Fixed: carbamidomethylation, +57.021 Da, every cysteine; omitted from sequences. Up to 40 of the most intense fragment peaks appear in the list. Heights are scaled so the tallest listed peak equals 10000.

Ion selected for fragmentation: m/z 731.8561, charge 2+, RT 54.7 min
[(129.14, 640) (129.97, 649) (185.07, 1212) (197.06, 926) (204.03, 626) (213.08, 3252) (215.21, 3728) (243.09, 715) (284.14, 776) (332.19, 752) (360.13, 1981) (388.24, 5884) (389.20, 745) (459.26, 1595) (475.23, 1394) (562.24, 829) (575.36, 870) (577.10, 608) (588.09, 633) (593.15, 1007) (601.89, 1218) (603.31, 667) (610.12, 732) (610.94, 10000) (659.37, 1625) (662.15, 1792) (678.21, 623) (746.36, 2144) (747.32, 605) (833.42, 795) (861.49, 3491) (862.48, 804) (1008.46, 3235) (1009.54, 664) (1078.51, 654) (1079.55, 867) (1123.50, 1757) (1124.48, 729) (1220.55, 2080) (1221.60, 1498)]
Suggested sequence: ELPDFN(+0.98)SSLAPSGK
Confidence in the match: 98%
Other candidates: n/a
Molecular formula: C64H99N15O24
Matched intensity: 70%
Observed mass: 1461.698 Da
Order not fixed by the main ion series: E1-L2, S8-L9, P11-S12, G13-K14
Fragment annotation:
  129.14 y1-H2O+
  129.97 y1-NH3+
  204.03 y2+
  215.21 a2+
  243.09 b2+
  388.24 y4+
  389.20 y4+ isotope
  459.26 y5+
  562.24 y11++
  601.89 y12-H2O++
  610.94 y12++
  659.37 y7+
  746.36 y8+
  747.32 y8+ isotope
  861.49 y9+
  862.48 y9+ isotope
  1008.46 y10+
  1009.54 y10+ isotope
  1123.50 y11+
  1124.48 y11+ isotope
  1220.55 y12+
  1221.60 y12+ isotope

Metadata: The protease used was trypsin. For these measurements the instrument was Orbitrap Fusion and fragmentation was done by HCD. Expect fragment mass errors of up to 0.5 m/z.